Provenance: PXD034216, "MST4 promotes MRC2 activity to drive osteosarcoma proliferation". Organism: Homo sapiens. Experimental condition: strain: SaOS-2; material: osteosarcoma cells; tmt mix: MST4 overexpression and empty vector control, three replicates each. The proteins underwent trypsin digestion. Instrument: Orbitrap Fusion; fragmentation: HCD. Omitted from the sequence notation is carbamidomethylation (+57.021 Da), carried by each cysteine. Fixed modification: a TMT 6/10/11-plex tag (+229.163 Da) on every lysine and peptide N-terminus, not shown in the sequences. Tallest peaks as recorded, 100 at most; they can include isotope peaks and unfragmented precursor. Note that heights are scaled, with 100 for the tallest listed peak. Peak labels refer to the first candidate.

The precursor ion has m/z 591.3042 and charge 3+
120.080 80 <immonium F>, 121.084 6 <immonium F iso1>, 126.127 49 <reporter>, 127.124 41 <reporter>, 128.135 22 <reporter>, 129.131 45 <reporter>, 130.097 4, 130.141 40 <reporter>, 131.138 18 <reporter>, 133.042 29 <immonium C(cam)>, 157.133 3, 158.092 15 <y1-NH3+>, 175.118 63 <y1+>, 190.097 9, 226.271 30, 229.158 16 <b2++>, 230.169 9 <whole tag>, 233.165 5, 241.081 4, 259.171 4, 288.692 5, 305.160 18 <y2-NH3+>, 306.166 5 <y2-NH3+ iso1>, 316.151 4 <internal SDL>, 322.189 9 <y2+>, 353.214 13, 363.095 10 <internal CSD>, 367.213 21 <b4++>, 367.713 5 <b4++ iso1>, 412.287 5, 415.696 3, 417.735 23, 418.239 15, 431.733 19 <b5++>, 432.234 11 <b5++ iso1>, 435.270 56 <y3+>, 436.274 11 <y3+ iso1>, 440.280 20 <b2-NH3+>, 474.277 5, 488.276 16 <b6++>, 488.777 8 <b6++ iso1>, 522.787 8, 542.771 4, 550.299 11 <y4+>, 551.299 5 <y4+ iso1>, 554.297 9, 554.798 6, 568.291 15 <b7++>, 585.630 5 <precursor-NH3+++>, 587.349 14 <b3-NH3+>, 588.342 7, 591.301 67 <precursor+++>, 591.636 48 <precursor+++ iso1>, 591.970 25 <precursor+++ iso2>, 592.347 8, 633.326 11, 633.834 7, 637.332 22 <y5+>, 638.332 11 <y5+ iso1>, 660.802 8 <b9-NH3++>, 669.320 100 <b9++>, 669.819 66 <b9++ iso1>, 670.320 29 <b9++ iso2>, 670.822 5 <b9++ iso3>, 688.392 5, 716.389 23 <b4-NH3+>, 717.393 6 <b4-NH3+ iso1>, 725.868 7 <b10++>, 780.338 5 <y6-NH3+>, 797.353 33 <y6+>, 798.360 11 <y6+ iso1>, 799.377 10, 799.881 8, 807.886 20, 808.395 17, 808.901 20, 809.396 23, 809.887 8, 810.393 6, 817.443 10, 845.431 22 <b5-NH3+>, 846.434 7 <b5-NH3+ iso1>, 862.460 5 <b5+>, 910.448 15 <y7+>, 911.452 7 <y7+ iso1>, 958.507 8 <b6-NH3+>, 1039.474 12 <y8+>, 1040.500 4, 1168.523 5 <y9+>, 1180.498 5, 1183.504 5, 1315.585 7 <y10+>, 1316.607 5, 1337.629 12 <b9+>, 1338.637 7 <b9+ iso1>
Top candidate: ARFEELCSDLFR - 99%
Mods: only the fixed ones
Formula: C75[13C]4H123N20[15N]O23S
Calculated mass: 1770.8926 Da
Bond coverage: 10 of 11
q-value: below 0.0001
Precursor neutral mass: 1770.891 Da
Residues whose order the peaks leave open: A1-R2